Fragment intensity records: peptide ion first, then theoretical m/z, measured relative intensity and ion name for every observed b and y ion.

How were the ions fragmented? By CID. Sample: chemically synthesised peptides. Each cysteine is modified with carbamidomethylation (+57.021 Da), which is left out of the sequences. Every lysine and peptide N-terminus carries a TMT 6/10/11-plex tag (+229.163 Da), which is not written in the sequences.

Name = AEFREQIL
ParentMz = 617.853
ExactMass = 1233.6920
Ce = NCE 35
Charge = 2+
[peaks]
[245.186,47] (y2)
[301.207,203] (b1)
[367.213,265] (b4(2+))
[430.250,859] (b2)
[431.735,453] (b5(2+))
[495.764,859] (b6(2+))
[502.287,62] (y4)
[552.306,843] (b7(2+))
[577.318,250] (b3)
[658.388,78] (y5)
[733.419,172] (b4)
[805.457,999] (y6)
[862.462,78] (b5)
[934.499,219] (y7)
[990.521,78] (b6)
END

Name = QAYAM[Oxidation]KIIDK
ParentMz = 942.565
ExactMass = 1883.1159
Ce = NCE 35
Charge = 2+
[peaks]
[358.229,50] (b1)
[376.276,999] (y1)
[429.266,90] (b2)
[491.303,140] (y2)
[584.333,30] (b6(2+))
[592.329,60] (b3)
[604.387,110] (y3)
[611.386,20] (y6(2+))
[640.875,20] (b7(2+))
[663.366,120] (b4)
[697.418,40] (b8(2+))
[717.471,60] (y4)
[728.436,30] (y8(2+))
[754.931,430] (b9(2+))
[763.954,60] (y9(2+))
[810.402,40] (b5)
[1074.729,70] (y5)
[1167.660,40] (b6)
[1221.764,30] (y6)
[1280.744,100] (b7)
[1292.801,50] (y7)
[1393.828,110] (b8)
[1455.865,40] (y8)
[1508.855,729] (b9)
[1526.902,100] (y9)
END

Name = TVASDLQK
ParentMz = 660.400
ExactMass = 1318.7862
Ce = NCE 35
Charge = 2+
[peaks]
[331.218,100] (b1)
[366.726,50] (y4(2+))
[376.276,749] (y1)
[430.286,250] (b2)
[445.761,100] (y6(2+))
[495.295,50] (y7(2+))
[501.323,250] (b3)
[504.334,300] (y2)
[588.355,400] (b4)
[617.418,899] (y3)
[703.382,999] (b5)
[732.445,150] (y4)
[816.466,400] (b6)
[819.477,350] (y5)
[890.514,300] (y6)
[944.525,400] (b7)
[989.583,50] (y7)
END

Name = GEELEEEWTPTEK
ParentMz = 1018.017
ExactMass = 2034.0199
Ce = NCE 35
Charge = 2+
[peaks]
[376.276,190] (y1)
[416.234,100] (b2)
[505.318,90] (y2)
[545.277,250] (b3)
[606.366,40] (y3)
[658.361,160] (b4)
[703.419,999] (y4)
[787.404,360] (b5)
[804.466,350] (y5)
[916.446,420] (b6)
[990.546,340] (y6)
[1045.489,539] (b7)
[1119.588,200] (y7)
[1231.568,380] (b8)
[1248.631,180] (y8)
[1332.616,450] (b9)
[1377.674,100] (y9)
[1490.758,100] (y10)
[1530.716,30] (b11)
[1619.800,40] (y11)
[1659.759,80] (b12)
END

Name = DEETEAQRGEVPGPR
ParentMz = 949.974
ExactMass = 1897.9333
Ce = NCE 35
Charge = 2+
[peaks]
[345.197,50] (b1)
[426.246,130] (y4)
[474.240,50] (b2)
[525.314,270] (y5)
[533.791,60] (y10(2+))
[603.282,60] (b3)
[648.836,140] (y12(2+))
[654.357,10] (y6)
[687.820,30] (b10(2+))
[704.330,70] (b4)
[711.378,120] (y7)
[713.358,110] (y13(2+))
[737.355,40] (b11(2+))
[777.879,999] (y14(2+))
[785.881,20] (b12(2+))
[814.392,20] (b13(2+))
[833.373,120] (b5)
[862.918,80] (b14(2+))
[867.480,10] (y8)
[904.410,40] (b6)
[995.538,10] (y9)
[1032.468,30] (b7)
[1066.575,90] (y10)
[1188.569,50] (b8)
[1245.591,10] (b9)
[1296.666,40] (y12)
[1374.633,220] (b10)
[1425.708,10] (y13)
[1473.702,90] (b11)
[1554.751,10] (y14)
[1724.829,20] (b14)
END

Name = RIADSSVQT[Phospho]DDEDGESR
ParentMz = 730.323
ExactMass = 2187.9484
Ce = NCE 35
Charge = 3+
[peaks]
[262.151,110] (y2)
[343.213,220] (b4(2+))
[386.271,30] (b1)
[430.245,50] (b6(2+))
[448.215,180] (y4)
[479.780,80] (b7(2+))
[499.355,30] (b2)
[543.809,210] (b8(2+))
[552.180,10] (y9(2+))
[563.242,60] (y5)
[570.393,20] (b3)
[616.209,50] (y10(2+))
[634.316,30] (b9(2+))
[665.743,30] (y11(2+))
[685.419,150] (b4)
[692.285,999] (y6)
[709.259,699] (y12(2+))
[749.343,90] (b11(2+))
[772.451,10] (b5)
[807.312,130] (y7)
[813.864,80] (b12(2+))
[845.807,10] (y15(2+))
[859.484,30] (b6)
[871.378,160] (b13(2+))
[899.888,20] (b14(2+))
[902.349,20] (y16(2+))
[922.338,190] (y8)
[958.552,50] (b7)
[964.410,170] (b15(2+))
[1007.926,50] (b16(2+))
[1086.610,20] (b8)
[1103.352,20] (y9)
[1231.411,10] (y10)
[1504.543,30] (y13)
END